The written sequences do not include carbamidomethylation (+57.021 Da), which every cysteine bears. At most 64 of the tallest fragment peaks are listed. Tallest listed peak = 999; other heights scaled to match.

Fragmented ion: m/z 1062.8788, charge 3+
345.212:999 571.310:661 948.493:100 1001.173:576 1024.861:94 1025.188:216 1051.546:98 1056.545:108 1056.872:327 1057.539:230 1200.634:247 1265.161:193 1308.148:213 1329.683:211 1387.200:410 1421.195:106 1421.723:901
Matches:
  IASAADEEGLKDLQ(deam)VEMIDRFGLLPEPTK [likely]
Peak assignments: y3 345.212; y5 571.310; y18++ 1051.546; y21++ 1200.634; y22++ 1265.161; y23++ 1329.683; y24++ 1387.200; y28+++ 1025.188; b26++ 1421.723; p-H2O+++ 1056.872

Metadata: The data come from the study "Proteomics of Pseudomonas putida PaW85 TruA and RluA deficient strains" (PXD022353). Sample organism: Pseudomonas putida KT2440. The sample: strain: PaW85 (KT2440 isogenic); material: whole cells; genotype: wild type; medium: M9 glucose + casamino acids; time: mid-log phase. For digestion, trypsin was used. Spectra were acquired on LTQ Orbitrap XL.